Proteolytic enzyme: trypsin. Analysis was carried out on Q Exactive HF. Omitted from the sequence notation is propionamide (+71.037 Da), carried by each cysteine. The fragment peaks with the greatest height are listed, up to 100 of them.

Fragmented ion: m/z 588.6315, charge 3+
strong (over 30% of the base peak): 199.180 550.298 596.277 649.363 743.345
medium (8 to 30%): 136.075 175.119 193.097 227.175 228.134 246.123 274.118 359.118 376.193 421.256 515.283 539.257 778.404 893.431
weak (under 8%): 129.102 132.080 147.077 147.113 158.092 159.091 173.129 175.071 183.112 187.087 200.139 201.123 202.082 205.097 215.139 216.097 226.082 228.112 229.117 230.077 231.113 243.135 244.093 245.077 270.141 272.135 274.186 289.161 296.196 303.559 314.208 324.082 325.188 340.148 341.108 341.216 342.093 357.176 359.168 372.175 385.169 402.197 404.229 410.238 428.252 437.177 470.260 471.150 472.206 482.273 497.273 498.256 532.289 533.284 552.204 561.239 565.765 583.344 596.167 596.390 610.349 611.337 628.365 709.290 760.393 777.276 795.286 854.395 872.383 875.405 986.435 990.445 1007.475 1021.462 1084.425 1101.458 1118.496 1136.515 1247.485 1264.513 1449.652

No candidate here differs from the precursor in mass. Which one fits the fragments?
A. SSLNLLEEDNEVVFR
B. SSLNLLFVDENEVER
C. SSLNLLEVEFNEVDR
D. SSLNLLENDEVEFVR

D, i.e. SSLNLLENDEVEFVR.

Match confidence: 0.99
Explained peaks:
  550.298 y4
  649.363 y5
  175.119 y1
  421.256 y3
  778.404 y6
  359.118 internal END
  515.283 b5
  893.431 y7
  402.197 b4
  498.256 b5-NH3
  270.141 b3-H2O
  1007.475 y8
  470.260 internal NLLE
  1136.515 y9
  341.108 internal END-H2O
  274.186 y2
  147.077 a2
  760.393 y6-H2O
  497.273 b5-H2O
  158.092 y1-NH3
  357.176 internal LEN
  175.071 b2
  990.445 y8-NH3
  385.169 b4-NH3
  325.188 y5 2+
  1118.496 y9-H2O
  610.349 b6-H2O
  611.337 b6-NH3
  532.289 y4-H2O
  428.252 internal SLNL
  404.229 y3-NH3
  628.365 b6
  341.216 internal LNL
  472.206 internal LEND
Further peaks fit a co-eluting peptide: LISWYDNEFGYSNR (3+), giving b2 227.175, y2 289.161, b3 314.208, y3 376.193, y4 539.257, y5 596.277, y6 743.345, y7 872.383, y8 986.435, b8 1021.462, y9 1101.458, y10 1264.513